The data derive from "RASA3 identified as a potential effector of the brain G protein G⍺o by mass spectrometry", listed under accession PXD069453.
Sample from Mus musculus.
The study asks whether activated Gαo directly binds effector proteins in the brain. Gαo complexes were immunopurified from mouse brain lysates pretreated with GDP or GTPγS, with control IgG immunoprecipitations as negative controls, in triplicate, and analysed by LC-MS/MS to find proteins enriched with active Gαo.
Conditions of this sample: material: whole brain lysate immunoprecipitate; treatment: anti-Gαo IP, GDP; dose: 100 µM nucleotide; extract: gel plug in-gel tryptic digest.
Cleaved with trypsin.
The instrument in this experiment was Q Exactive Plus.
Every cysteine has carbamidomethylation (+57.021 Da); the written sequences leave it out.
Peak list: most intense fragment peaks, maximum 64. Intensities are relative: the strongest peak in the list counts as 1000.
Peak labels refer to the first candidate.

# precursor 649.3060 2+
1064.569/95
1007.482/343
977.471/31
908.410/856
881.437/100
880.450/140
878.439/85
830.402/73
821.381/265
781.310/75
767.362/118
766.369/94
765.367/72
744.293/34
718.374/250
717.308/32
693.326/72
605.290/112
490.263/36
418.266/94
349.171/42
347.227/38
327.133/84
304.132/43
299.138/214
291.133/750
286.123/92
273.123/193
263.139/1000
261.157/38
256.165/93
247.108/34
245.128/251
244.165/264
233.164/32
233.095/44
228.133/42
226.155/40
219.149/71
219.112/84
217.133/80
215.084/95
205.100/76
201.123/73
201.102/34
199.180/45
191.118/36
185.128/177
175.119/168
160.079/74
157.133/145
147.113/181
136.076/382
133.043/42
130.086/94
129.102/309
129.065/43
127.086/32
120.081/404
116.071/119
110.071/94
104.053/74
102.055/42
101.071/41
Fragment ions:
* 263.139 = a2
* 908.410 = y9
* 291.133 = b2
* 120.081 = Imm-F
* 1007.482 = y10
* 129.102 = y1-H2O
* 821.381 = y8
* 273.123 = b2-H2O
* 147.113 = y1
* 116.071 = a1
* 605.290 = b6
* 418.266 = y4
* 130.086 = y1-NH3
* 201.123 = int(SI)
* 693.326 = y6
* 129.065 = int(GA)
* 133.043 = Imm-C(cam)
* 101.071 = int(GA-CO)
* 347.227 = y3
Assignment: [Acetyl]-TFVSGACDASIK
Estimated probability: 85%
Mods: acetylation on the N-terminus; Chemical formula: C55H88N14O20S; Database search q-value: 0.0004; Protein: Guanine nucleotide-binding protein G(I)/G(S)/G(T) subunit beta-2 (Gnb2, P62880); Taxon: Mus musculus; Order not shown by the fragments: T1-F2, G5-A6, C7-D8, S10-I11